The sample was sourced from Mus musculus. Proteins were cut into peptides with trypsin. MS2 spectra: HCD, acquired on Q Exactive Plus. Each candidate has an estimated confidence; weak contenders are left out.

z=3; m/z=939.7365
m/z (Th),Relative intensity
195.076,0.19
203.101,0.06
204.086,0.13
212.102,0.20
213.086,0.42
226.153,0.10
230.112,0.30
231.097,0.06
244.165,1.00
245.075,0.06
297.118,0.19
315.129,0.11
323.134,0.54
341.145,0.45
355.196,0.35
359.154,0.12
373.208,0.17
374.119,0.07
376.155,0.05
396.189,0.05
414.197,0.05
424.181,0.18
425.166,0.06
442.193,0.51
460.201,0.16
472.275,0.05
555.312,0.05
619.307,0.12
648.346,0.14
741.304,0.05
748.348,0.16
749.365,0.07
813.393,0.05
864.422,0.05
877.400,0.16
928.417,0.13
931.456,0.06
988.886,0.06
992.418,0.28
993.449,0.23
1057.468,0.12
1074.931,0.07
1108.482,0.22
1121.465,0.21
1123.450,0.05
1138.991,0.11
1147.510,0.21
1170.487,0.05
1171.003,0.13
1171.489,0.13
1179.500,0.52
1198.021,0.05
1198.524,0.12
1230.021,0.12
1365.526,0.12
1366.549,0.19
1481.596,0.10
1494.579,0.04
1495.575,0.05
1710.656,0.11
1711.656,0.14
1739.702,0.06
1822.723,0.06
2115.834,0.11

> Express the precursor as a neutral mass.
In daltons, 2816.188, from (m/z − 1.00728) × 3.

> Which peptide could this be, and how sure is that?
ETQTPLATHQSEEDEEDEEM[+15.9949]VEPK [99%]

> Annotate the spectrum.
* 203.10 = a2
* 212.10 = TQ-H2O internal
* 213.09 = b2-H2O
* 226.15 = y2-H2O
* 230.11 = TQ internal
* 231.10 = b2
* 244.17 = y2
* 245.08 = ED internal
* 341.15 = b3-H2O
* 355.20 = y3-H2O
* 359.15 = b3
* 373.21 = y3
* 374.12 = EED internal
* 376.16 = EM[+15.9949]V internal
* 442.19 = b4-H2O
* 460.20 = b4
* 472.28 = y4
* 555.31 = y5-CH4SO
* 619.31 = y5
* 648.35 = PLATHQ internal
* 748.35 = y6
* 813.39 = y7-CH4SO
* 877.40 = y7
* 928.42 = y8-CH4SO
* 992.42 = y8
* 1057.47 = y9-CH4SO
* 1121.47 = y9
* 1170.49 = y20-H2O++
* 1171.00 = y20-NH3++
* 1179.50 = y20++
* 1198.02 = y21-CH4SO++
* 1198.52 = y21-CH4SO++ 13C
* 1230.02 = y21++
* 1365.53 = y11
* 1494.58 = y12
* 1495.58 = y12 13C
* 1710.66 = y14
* 1711.66 = y14 13C

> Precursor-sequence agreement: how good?
m/z (calc) = 939.7345; error = +2.1 ppm.